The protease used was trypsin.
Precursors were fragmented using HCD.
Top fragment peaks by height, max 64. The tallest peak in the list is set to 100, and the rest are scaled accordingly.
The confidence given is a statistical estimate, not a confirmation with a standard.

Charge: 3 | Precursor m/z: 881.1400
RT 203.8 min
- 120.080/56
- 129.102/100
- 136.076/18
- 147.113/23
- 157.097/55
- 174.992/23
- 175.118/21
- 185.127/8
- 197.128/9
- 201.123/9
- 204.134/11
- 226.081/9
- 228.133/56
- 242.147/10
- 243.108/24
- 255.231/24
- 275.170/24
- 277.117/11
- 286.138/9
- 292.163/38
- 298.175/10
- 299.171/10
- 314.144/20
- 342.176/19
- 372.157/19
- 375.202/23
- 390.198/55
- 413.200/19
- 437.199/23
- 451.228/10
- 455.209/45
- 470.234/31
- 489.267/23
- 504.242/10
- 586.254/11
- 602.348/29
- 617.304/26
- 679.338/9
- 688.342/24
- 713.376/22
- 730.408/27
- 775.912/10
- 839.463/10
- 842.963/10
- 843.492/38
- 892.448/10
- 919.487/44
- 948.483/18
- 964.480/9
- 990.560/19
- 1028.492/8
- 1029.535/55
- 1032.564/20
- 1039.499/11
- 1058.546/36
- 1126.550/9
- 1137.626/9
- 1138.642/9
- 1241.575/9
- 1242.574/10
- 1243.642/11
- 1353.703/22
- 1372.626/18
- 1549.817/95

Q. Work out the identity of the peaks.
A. y1 (147.11); y2 (204.13); y3 (275.17); y4 (390.20); y5 (489.27); y6 (602.35); y7 (730.41); y8 (843.49); y9 (990.56); y10 (1137.63); y12 (1353.70); y14 (1549.82); y15^2+ (839.46); b1 (157.10); b2 (228.13); b3 (342.18); b4 (470.23); b5 (617.30); b6 (688.34); b8 (964.48); y7-17 (713.38); a1 (129.10); internal-AI (185.13); internal-PV (197.13); internal-VT (201.12); internal-LQ (242.15); internal-NQ (243.11); internal-VDA (286.14); internal-YK (292.16); internal-PVT (298.18); internal-ANQ (314.14); internal-PVTD (413.20); Imm-F (120.08); Imm-Y (136.08)

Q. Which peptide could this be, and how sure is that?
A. (+43.01)-LANQFAIYKPVTDFFLQLVDAGK
P(correct): 90%

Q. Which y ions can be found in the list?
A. y1, y2, y3, y4, y5, y6, y7, y8, y9, y10, y12, y14 and y15.

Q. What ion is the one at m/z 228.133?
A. m/z 228.133 corresponds to b2, i.e. the first 2 residues (LA), charge 1+.

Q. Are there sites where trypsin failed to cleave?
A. None were missed.